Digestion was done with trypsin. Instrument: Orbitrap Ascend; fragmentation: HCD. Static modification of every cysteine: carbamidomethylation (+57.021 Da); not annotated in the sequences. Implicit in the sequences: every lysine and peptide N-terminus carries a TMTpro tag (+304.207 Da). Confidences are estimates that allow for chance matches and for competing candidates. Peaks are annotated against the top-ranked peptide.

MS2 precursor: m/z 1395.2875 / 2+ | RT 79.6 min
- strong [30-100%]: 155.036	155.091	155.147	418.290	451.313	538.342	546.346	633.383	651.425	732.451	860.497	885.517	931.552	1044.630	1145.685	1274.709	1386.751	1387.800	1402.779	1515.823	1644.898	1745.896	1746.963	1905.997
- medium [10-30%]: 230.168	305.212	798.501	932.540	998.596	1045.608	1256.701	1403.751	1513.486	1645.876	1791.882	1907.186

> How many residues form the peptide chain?
Residues: 19.

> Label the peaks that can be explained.
y1 at 451.313, y2 at 538.342, y3 at 651.425, y4 at 798.501, y5 at 885.517, y6 at 998.596, y9 at 1402.779, b1 at 418.290, b2 at 546.346, b3 at 633.383, b4 at 732.451, b5 at 860.497, b6 at 931.552, b7 at 1044.630, b8 at 1145.685, b9 at 1274.709, b10 at 1387.800, b12 at 1644.898, b9-H2O at 1256.701, p-NH3(2+) at 1386.751, cleaved tag at 305.212

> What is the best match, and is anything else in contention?
LQSVQALTEIQEFISFISK, 95%